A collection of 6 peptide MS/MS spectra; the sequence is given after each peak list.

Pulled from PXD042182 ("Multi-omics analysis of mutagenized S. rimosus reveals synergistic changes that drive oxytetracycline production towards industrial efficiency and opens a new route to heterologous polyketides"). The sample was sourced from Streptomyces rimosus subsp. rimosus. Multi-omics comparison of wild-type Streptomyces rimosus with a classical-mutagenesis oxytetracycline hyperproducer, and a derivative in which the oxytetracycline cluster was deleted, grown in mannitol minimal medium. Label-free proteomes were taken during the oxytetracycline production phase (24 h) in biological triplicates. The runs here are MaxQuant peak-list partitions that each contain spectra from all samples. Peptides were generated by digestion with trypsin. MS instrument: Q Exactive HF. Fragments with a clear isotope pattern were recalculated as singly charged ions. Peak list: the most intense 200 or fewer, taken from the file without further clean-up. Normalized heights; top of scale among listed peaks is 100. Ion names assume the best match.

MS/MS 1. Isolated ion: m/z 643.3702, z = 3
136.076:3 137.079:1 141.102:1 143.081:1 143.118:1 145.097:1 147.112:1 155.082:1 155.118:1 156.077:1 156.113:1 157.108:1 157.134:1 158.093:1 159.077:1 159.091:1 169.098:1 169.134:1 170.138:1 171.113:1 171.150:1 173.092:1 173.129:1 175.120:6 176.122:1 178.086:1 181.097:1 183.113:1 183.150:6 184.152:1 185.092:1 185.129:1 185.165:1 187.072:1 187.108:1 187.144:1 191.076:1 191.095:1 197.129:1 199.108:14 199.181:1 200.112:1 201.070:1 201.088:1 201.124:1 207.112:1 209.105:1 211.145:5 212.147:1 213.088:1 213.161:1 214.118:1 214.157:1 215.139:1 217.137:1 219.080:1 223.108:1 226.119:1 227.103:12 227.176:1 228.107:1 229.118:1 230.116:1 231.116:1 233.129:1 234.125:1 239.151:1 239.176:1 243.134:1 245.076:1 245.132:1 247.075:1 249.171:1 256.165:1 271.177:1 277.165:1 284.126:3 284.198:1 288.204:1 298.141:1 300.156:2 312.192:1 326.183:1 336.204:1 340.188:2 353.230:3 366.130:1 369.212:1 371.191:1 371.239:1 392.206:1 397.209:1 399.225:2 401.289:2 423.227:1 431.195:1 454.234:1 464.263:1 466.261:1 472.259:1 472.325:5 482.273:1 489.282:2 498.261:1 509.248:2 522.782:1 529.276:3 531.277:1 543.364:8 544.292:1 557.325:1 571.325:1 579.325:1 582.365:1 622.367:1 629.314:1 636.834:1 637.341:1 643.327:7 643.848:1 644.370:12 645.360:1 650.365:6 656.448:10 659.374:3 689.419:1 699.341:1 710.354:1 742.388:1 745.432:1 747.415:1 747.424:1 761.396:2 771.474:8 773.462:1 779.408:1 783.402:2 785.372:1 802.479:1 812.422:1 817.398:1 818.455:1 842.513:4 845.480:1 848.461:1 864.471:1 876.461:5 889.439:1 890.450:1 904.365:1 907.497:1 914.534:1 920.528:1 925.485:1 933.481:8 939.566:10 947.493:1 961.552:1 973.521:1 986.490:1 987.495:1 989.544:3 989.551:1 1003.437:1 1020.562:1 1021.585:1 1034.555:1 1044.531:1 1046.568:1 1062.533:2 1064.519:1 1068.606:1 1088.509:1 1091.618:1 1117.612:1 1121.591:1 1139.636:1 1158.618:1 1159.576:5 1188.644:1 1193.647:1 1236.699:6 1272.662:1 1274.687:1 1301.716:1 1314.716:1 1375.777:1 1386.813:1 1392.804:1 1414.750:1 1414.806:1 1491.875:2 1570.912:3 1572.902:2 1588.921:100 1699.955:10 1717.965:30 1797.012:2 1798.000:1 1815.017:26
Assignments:
- 175.12: y1 +R
- 288.20: y2 +L
- 401.29: y3 +L
- 472.33: y4 +A
- 543.36: y5 +A
- 656.45: y6 +L
- 771.47: y7 +D
- 842.51: y8 +A
- 939.57: y9 +P
- 1068.61: y10 +E
- 1139.64: y11 +A
- 1236.70: y12 +P
- 1392.80: y13 +R
- 1491.88: y14 +V
- 1588.92: y15 +P
- 1717.97: y16 +E
- 1815.02: y17 +P
- 211.15: b2 +LP
- 340.19: b3 +E
- 989.54: b9
- 579.33: b11++ +PA
- 1272.66: b12 +D
- 636.83: b12++
- 157.11: y1-H2O
- 158.09: y1-NH3
- 271.18: y2-NH3
- 1375.78: y13-NH3
- 1570.91: y15-H2O
- 1699.96: y16-H2O
- 1797.01: y17-H2O
- 183.15: a2
- 312.19: a3
- 961.55: a9
- 141.10: internal PA-CO
- 143.08: internal AA
- 157.13: internal LA-CO
- 159.08: internal AD-CO
- 169.10: internal PA
- 169.13: internal PV-CO
- 173.09: internal AE-CO
- 185.13: internal LA
- 187.07: internal AD
- 197.13: internal PV
- 199.11: internal PE-CO
- 199.18: internal LL-CO
- 201.09: internal AE
- 201.12: internal DL-CO
- 227.10: internal PE
- 227.18: internal LL
- 229.12: internal DL
- 256.17: internal LAA
- 284.13: internal PAD
- 298.14: internal PAE
- 300.16: internal ADL
- 353.23: internal PVR
- 371.19: internal ADLA
- 397.21: internal PADL
- 423.23: internal PEPV
- 482.27: internal EPVR
- 650.37: internal PVRPAE
- 170.14: internal PV-CO isotope
- 176.12: y1 isotope
- 184.15: a2 isotope
- 200.11: internal PE-CO isotope
- 212.15: b2 isotope
- 228.11: internal PE isotope
- 637.34: b12++ isotope
- 1798.00: y17-H2O isotope
Likeliest peptide: LPEPVRPAEPADLAALLR (confidence 99%)
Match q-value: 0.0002

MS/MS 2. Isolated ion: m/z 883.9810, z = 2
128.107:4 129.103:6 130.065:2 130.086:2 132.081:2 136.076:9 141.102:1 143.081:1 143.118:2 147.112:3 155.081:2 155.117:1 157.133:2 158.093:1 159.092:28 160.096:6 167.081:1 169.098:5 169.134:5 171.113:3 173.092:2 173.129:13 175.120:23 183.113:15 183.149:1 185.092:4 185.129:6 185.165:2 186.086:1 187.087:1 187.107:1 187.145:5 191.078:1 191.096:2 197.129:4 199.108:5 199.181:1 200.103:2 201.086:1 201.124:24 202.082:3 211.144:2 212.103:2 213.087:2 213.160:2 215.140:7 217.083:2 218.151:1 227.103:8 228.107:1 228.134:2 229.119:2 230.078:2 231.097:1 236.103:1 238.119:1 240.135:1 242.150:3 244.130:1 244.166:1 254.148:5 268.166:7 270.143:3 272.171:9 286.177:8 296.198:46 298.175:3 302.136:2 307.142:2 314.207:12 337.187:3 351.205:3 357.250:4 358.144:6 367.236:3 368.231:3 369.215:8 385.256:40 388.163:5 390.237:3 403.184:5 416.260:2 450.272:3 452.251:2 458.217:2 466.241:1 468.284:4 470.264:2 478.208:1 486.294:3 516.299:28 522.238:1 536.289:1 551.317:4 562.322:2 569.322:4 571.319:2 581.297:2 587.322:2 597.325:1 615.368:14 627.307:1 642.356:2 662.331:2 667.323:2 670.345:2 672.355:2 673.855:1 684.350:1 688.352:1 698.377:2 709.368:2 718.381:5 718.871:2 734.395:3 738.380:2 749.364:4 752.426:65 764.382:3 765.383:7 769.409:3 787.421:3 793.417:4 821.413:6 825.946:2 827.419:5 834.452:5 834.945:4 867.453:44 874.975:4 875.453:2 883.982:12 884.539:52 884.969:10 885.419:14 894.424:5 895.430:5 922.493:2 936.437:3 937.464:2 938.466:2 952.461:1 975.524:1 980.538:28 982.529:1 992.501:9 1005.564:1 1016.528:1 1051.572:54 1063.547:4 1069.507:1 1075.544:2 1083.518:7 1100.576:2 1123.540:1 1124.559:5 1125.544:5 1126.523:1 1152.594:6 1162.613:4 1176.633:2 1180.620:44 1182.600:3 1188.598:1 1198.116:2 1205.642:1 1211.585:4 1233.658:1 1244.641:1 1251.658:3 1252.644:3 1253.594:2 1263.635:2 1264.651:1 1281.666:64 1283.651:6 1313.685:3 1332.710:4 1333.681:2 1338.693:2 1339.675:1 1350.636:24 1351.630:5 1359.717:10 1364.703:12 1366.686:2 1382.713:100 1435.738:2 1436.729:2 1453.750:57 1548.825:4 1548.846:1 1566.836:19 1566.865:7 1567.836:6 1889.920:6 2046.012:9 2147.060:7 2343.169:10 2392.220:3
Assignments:
- 175.12: y1 +R
- 385.26: y3 +PL
- 516.30: y4 +M
- 615.37: y5 +V
- 752.43: y6 +H
- 867.45: y7 +D
- 980.54: y8 +I
- 1051.57: y9 +A
- 1180.62: y10 +E
- 1281.67: y11 +T
- 1453.75: y13 +AT
- 1566.84: y14 +L
- 834.45: y15++ +T
- 201.12: b2 +VT
- 314.21: b3 +L
- 486.29: b5 +AT
- 787.42: b8 +TEA
- 1152.59: b11 +IDH
- 1251.66: b12 +V
- 1382.71: b13 +M
- 158.09: y1-NH3
- 368.23: y3-NH3
- 1162.61: y10-H2O
- 1435.74: y13-H2O
- 1436.73: y13-NH3
- 718.38: y13-H2O++
- 718.87: y13-NH3++
- 1548.83: y14-H2O
- 183.11: b2-H2O
- 296.20: b3-H2O
- 367.24: b4-H2O
- 468.28: b5-H2O
- 698.38: b7-H2O
- 769.41: b8-H2O
- 1233.66: b12-H2O
- 1364.70: b13-H2O
- 173.13: a2
- 874.98: parent-H2O++
- 883.98: parent++
- 155.08: internal AT-H2O
- 157.13: internal LA-CO
- 173.09: internal AT
- 183.15: internal PL-CO
- 185.13: internal LA
- 187.15: internal TL-CO
- 197.13: internal TL-H2O
- 201.09: internal EA
- 211.14: internal PL
- 213.09: internal TE-H2O
- 215.14: internal TL
- 229.12: internal ID
- 231.10: internal TE
- 268.17: internal TLA-H2O
- 286.18: internal TLA
- 302.14: internal TEA
- 403.18: internal ATTE
- 1567.84: y14 isotope
Likeliest peptide: VTLATTEAIDHVMPLR (confidence 99%)
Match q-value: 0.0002

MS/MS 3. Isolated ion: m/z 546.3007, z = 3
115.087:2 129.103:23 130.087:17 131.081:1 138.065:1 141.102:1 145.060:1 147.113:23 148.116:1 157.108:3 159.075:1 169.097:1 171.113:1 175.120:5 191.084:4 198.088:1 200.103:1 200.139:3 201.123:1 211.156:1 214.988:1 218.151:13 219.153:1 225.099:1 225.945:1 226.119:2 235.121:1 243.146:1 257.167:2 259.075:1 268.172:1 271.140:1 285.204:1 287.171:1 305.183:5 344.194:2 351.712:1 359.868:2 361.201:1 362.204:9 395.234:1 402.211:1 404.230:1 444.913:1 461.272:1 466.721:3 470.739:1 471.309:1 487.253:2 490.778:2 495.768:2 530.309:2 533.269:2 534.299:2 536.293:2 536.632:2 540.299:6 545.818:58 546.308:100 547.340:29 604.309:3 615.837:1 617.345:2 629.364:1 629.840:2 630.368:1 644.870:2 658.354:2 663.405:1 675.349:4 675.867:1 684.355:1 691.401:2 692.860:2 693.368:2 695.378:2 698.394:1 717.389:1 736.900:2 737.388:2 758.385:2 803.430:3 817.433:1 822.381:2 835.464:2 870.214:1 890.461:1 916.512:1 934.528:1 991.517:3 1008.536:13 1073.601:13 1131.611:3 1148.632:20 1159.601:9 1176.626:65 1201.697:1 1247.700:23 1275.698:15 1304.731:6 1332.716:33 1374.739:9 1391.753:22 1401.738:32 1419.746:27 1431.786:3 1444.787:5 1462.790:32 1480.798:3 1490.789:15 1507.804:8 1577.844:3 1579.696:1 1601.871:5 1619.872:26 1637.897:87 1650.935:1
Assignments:
- 147.11: y1 +K
- 218.15: y2 +A
- 305.18: y3 +S
- 362.20: y4 +G
- 461.27: y5 +V
- 629.36: y7 +PA
- 803.43: y9 +SS
- 890.46: y10 +S
- 684.36: y14++
- 1480.80: y15 +I
- 257.17: b4++
- 1008.54: b9
- 1176.63: b11 +PA
- 1275.70: b12 +V
- 1332.72: b13 +G
- 1419.75: b14 +S
- 1490.79: b15 +A
- 129.10: y1-H2O
- 130.09: y1-NH3
- 200.14: y2-H2O
- 201.12: y2-NH3
- 287.17: y3-H2O
- 344.19: y4-H2O
- 675.35: y14-H2O++
- 1462.79: y15-H2O
- 991.52: b9-NH3
- 495.77: b9-H2O++
- 1159.60: b11-NH3
- 629.84: b12-NH3++
- 658.35: b13-NH3++
- 1401.74: b14-H2O
- 737.39: b15-NH3++
- 1148.63: a11
- 1247.70: a12
- 1391.75: a14
- 540.30: parent-H2O+++
- 131.08: internal SA-CO
- 141.10: internal PA-CO
- 145.06: internal GS
- 159.08: internal SA
- 169.10: internal PA
- 171.11: internal AV
- 225.10: internal HS
- 235.12: internal PH
- 148.12: y1 isotope
- 219.15: y2 isotope
Likeliest peptide: RISRPHSSSPAVGSAK (confidence 99%)
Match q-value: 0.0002

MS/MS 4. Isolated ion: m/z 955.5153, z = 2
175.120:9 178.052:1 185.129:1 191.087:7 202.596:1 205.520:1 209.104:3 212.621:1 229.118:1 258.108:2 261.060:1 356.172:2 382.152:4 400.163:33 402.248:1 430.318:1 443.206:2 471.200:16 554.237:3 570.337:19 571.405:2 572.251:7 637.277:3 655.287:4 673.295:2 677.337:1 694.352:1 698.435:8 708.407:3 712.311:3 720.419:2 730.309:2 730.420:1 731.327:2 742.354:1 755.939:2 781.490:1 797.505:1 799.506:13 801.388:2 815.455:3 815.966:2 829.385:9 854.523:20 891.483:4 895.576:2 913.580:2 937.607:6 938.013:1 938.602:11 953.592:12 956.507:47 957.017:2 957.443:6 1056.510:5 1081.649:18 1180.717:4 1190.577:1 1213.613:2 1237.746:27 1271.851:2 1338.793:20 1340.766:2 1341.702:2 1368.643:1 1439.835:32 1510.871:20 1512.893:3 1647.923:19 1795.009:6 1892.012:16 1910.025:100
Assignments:
- 175.12: y1 +R
- 402.25: y4 +GGI
- 570.34: y6 +PA
- 698.44: y7 +K
- 797.51: y8 +V
- 854.52: y9 +G
- 953.59: y10 +V
- 1081.65: y11 +Q
- 1180.72: y12 +V
- 1237.75: y13 +G
- 1338.79: y14 +T
- 1439.84: y15 +T
- 720.42: y15++
- 1510.87: y16 +A
- 755.94: y16++
- 1647.92: y17 +H
- 1795.01: y18 +F
- 400.16: b3 +DFH
- 471.20: b4 +A
- 572.25: b5 +T
- 673.30: b6 +T
- 730.31: b7 +G
- 829.39: b8 +V
- 957.44: b9 +Q
- 1056.51: b10 +V
- 815.46: y17-H2O++
- 382.15: b3-H2O
- 554.24: b5-H2O
- 655.29: b6-H2O
- 712.31: b7-H2O
- 443.21: a4
- 801.39: a8
- 1910.03: parent
- 209.10: internal HA
- 356.17: internal FHA
Likeliest peptide: DFHATTGVQVGVKPAGGIR (confidence 99%)
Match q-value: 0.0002

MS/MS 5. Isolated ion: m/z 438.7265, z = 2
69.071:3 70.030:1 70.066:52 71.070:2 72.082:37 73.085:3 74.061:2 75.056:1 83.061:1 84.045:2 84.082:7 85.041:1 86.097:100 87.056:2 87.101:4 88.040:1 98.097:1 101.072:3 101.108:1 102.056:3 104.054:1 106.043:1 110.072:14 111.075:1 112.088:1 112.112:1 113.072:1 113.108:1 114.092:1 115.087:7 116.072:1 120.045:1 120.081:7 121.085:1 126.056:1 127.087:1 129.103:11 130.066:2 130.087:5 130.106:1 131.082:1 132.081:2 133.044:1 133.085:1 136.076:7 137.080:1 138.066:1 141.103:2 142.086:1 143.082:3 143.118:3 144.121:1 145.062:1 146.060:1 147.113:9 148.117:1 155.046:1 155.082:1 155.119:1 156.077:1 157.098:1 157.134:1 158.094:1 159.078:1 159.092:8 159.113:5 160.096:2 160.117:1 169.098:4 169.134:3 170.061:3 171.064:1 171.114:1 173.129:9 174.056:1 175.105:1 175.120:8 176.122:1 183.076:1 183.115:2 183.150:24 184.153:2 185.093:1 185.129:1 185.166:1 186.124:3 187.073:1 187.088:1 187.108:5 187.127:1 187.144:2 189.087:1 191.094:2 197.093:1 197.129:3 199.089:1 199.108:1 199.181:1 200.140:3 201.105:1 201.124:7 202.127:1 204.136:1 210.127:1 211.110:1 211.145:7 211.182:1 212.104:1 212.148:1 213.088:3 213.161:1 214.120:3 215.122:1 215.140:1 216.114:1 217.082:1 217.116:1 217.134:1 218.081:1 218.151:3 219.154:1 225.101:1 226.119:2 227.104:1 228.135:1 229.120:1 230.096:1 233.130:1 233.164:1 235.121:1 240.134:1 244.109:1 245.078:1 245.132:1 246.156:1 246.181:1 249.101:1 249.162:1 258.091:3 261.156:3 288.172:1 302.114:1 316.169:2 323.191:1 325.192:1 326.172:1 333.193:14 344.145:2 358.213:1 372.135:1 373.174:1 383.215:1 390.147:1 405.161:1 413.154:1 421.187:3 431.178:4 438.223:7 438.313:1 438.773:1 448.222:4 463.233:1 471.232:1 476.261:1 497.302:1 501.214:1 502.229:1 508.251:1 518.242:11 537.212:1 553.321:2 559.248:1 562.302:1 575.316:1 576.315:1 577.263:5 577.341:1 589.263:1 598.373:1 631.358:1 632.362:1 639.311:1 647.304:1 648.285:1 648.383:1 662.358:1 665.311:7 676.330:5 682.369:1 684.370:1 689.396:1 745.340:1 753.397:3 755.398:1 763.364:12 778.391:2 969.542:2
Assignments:
- 147.11: y1 +K
- 333.19: y2 +W
- 448.22: y3 +D
- 577.26: y4 +E
- 676.33: y5 +V
- 763.36: y6 +S
- 201.12: b2 +IS
- 129.10: y1-H2O
- 130.09: y1-NH3
- 316.17: y2-NH3
- 559.25: y4-H2O
- 183.12: b2-H2O
- 173.13: a2
- 159.11: internal SV-CO
- 169.10: internal SV-H2O
- 187.11: internal SV
- 211.11: internal VE-H2O
- 217.08: internal ED-CO
- 229.12: internal VE
- 245.08: internal ED
- 302.11: internal DW
- 344.15: internal VED
- 431.18: internal SVED
- 72.08: V immonium
- 84.05: E-H2O immonium
- 84.08: K-NH3 immonium
- 86.10: L/I immonium
- 88.04: D immonium
- 101.11: K immonium
- 102.06: E immonium
- 159.09: W immonium
- 73.09: V immonium isotope
- 87.10: L/I immonium isotope
- 130.11: y1-H2O isotope
- 148.12: y1 isotope
- 160.10: W immonium isotope
- 160.12: internal SV-CO isotope
- 202.13: b2 isotope
Likeliest peptide: ISVEDWK (confidence 99%)
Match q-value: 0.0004

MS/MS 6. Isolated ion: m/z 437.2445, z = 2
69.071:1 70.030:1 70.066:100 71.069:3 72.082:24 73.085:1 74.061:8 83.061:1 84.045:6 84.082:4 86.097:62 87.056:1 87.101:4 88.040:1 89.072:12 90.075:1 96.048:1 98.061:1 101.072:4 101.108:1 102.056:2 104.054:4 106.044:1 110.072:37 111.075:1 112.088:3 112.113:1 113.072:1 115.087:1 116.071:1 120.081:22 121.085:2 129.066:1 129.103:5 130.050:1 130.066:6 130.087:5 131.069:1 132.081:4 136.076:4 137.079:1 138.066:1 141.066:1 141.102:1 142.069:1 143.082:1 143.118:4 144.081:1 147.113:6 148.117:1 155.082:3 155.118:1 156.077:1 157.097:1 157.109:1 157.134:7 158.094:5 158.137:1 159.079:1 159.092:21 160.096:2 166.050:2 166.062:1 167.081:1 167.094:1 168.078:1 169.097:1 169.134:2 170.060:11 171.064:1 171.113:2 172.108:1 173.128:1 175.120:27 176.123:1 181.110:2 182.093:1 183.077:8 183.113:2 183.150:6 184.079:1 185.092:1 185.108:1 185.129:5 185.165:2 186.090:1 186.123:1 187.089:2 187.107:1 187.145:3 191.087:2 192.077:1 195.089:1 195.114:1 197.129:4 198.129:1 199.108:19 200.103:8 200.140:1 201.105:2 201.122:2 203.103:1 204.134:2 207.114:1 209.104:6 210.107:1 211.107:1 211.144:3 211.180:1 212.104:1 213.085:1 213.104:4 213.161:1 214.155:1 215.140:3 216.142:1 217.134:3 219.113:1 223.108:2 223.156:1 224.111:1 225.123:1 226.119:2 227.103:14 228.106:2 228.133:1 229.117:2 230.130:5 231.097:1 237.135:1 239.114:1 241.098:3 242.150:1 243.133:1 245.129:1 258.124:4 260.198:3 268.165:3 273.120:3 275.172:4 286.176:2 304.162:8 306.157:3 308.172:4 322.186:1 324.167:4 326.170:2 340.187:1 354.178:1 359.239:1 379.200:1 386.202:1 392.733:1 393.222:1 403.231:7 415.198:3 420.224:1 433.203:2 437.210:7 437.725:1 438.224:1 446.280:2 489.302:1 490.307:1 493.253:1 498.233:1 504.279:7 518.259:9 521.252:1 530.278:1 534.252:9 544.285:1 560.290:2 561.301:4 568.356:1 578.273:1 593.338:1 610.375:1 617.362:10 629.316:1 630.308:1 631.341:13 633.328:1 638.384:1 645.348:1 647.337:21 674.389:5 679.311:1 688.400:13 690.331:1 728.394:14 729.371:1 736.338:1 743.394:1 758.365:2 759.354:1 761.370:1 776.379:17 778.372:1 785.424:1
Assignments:
- 147.11: y1 +K
- 260.20: y2 +L
- 446.28: y3 +W
- 561.30: y4 +D
- 674.39: y5 +L
- 200.10: b2 +AQ
- 129.10: y1-H2O
- 130.09: y1-NH3
- 544.29: y4-NH3
- 785.42: y6-NH3
- 182.09: b2-H2O
- 183.08: b2-NH3
- 172.11: a2
- 84.05: Q-NH3 immonium
- 84.08: K-NH3 immonium
- 86.10: L/I immonium
- 88.04: D immonium
- 101.07: Q immonium
- 101.11: K immonium
- 159.09: W immonium
- 87.10: L/I immonium isotope
- 148.12: y1 isotope
- 160.10: W immonium isotope
- 184.08: b2-NH3 isotope
- 201.11: b2 isotope
Likeliest peptide: AQLDWLK (confidence 95%)
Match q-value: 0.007